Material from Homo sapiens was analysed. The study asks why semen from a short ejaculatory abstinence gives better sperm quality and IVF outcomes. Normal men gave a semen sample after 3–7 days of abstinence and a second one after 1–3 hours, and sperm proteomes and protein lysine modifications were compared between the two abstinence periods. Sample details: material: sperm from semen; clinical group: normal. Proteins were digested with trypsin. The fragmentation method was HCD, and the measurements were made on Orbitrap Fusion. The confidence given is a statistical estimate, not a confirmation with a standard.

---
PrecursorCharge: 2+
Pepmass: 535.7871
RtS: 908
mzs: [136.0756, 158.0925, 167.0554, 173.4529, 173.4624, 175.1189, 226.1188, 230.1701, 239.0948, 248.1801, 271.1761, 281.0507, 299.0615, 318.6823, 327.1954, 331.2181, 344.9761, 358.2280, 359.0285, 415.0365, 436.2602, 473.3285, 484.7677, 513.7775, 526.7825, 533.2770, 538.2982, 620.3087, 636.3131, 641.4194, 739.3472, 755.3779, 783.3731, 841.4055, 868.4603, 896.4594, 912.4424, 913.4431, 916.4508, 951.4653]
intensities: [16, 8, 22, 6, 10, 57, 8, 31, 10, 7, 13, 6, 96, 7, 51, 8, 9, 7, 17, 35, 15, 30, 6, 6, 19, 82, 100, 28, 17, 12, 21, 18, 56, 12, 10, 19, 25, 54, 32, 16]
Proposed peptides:
1) [TMT6plex]-TSN[Deamidated]SYLR	98%
Mods: a TMT 6/10/11-plex tag on the N-terminus and deamidation on N3 | Chemical formula: C43[13C]4H76N11[15N]O16 | Error: -1.0 ppm | Matched intensity: 46% | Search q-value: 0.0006 | Protein match: AP-1 complex subunit gamma-1 (AP1G1, O43747) | Location: 148-154 | Observed mass: 1069.560 Da | Order not fixed by the main ion series: S2-N3
Peaks accounted for:
175.12 y1
538.30 y4
331.22 b1
533.28 b3
620.31 b4
783.37 b5
896.46 b6
158.09 y1-NH3
271.18 y2-NH3
755.38 a5
868.46 a6
526.78 precursor-H2O++
136.08 Imm-Y
230.17 cleaved tag